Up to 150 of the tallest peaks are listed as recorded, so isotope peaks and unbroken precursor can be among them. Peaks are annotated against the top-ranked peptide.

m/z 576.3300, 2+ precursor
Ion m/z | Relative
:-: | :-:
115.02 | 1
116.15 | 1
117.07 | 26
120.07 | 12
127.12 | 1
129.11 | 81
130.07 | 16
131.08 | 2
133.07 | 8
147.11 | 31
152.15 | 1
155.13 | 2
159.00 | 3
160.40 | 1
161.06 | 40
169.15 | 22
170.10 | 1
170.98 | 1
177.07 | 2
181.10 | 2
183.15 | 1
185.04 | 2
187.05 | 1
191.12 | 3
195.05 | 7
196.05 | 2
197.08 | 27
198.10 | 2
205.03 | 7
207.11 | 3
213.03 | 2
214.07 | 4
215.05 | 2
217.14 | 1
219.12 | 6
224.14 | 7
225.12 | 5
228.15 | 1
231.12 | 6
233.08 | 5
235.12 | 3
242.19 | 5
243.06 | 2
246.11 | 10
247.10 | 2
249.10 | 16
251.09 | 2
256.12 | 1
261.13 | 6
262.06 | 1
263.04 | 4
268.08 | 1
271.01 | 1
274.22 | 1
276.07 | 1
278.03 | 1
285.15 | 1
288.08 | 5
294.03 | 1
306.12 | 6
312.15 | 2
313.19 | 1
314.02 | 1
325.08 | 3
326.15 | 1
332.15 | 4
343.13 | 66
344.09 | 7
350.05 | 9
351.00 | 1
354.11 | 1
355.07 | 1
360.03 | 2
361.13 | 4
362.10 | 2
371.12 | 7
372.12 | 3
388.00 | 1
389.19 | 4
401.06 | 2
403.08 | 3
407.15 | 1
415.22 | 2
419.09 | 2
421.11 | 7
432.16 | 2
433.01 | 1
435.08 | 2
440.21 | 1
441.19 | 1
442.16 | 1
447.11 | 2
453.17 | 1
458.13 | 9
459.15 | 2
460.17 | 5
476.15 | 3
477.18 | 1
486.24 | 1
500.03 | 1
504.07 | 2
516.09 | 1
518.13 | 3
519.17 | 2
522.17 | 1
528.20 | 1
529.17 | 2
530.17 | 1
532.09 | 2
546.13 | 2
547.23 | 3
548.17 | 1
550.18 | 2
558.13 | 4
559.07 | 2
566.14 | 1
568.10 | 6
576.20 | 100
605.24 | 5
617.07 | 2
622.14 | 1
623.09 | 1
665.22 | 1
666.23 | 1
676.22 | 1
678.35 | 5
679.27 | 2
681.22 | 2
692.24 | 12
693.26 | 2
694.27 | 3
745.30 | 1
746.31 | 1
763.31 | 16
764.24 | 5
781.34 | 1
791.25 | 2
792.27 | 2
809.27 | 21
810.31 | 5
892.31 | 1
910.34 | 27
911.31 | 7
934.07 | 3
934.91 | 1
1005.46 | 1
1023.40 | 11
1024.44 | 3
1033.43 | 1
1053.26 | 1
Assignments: 147.11 y1, 246.11 y2, 343.13 y3, 458.13 y4, 605.24 y5, 692.24 y6, 763.31 y7, 910.34 y8, 1023.40 y9, 242.19 b2, 389.19 b3, 460.17 b4, 547.23 b5, 694.27 b6, 809.27 b7, 129.11 y1-H2O, 325.08 y3-H2O, 224.14 b2-H2O, 371.12 b3-H2O, 529.17 b5-H2O, 791.25 b7-H2O, 214.07 a2, 361.13 a3, 432.16 a4, 120.07 imm F, 459.15 y4 iso1, 548.17 b5 iso1, 693.26 y6 iso1, 764.24 y7 iso1, 810.31 b7 iso1, 911.31 y8 iso1, 1024.44 y9 iso1
Proposed peptides:
* KLFASFDPVK: 99%
Modified residues: none
Precursor error: +5.9 ppm
Matched intensity: 43%
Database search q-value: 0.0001
Stretches of unproven order: none

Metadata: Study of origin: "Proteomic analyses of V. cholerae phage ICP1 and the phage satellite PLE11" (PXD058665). The study's record names Vibrio cholerae O1 biovar El Tor str. N16961 and Vibrio phage ICP1_2006_E. The sample: strain: ICP1_2006_Dha_E deltaCRISPR deltacas2-3; material: purified ICP1 virions; genotype: PLE-negative host; treatment: infection with ICP1_2006_Dha_E deltaCRISPR deltacas2-3 at MOI 2.5. The peptides come from proteins digested with trypsin. The mass spectrometer used was Orbitrap Fusion Lumos, with HCD as the fragmentation method. Expect fragment mass errors of up to 0.5 m/z.